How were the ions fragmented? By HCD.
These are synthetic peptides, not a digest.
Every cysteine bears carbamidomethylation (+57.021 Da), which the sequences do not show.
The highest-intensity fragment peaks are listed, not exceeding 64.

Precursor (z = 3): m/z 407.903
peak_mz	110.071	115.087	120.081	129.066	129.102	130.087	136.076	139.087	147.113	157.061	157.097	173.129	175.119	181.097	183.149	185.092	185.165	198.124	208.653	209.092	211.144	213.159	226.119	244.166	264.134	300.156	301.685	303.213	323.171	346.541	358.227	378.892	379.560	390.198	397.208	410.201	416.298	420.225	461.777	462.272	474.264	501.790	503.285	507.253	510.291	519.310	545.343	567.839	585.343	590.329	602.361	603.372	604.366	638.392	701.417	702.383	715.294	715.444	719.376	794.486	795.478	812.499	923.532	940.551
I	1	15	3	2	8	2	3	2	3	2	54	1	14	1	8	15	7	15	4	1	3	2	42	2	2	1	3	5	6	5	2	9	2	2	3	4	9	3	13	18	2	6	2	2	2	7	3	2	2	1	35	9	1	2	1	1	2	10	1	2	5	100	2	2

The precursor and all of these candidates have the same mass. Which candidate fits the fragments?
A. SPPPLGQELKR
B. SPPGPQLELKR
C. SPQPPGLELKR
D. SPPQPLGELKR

Chosen: D (SPPQPLGELKR). Matched b and y ions by option: 9 for A, 9 for B, 13 for C and 16 for D.

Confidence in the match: 0.99
Peak annotations:
175.119 y1
303.213 y2
416.298 y3
208.653 y3++
545.343 y4
602.361 y5
301.685 y5++
715.444 y6
358.227 y6++
812.499 y7
940.551 y8
519.310 y9++
346.541 y9+++
567.839 y10++
378.892 y10+++
185.092 b2
410.201 b4
507.253 b5
585.343 y5-NH3
794.486 y7-H2O
795.478 y7-NH3
923.532 y8-NH3
461.777 y8-H2O++
462.272 y8-NH3++
264.134 b3-H2O
157.097 a2
183.149 internal-PL-CO
198.124 internal-PQ-CO
211.144 internal-PL
226.119 internal-PQ
300.156 internal-LGE
323.171 internal-PPQ
397.208 internal-PLGE
420.225 internal-PPQP
510.291 internal-PLGEL
590.329 internal-PPQPLG